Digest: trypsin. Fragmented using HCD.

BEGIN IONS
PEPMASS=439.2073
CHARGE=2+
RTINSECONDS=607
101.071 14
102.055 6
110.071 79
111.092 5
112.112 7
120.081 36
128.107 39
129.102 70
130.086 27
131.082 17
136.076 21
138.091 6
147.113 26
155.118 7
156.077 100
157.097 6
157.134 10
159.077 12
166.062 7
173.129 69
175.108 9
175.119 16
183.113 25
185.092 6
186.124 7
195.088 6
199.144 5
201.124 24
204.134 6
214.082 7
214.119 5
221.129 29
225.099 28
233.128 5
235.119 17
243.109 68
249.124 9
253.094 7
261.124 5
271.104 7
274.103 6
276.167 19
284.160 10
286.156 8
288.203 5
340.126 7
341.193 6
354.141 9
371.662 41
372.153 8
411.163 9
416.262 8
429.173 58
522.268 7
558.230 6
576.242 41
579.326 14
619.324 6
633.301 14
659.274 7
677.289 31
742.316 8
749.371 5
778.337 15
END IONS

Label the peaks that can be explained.
156.077	y1
243.109	y2
372.153	y3
429.173	y4
576.242	y5
677.289	y6
778.337	y7
201.124	b2
225.099	y2-18
354.141	y3-18
411.163	y4-18
558.230	y5-18
659.274	y6-18
183.113	b2-18
284.160	b3-18
173.129	a2
221.129	internal-TF-28
249.124	internal-TF
274.103	internal-GES
102.055	immonium E
110.071	immonium H
120.081	immonium F

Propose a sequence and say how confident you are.
VTTFGESH
Estimated confidence: secure

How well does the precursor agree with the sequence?
The calculated value is m/z 439.2061, and the resulting error is +2.6 ppm.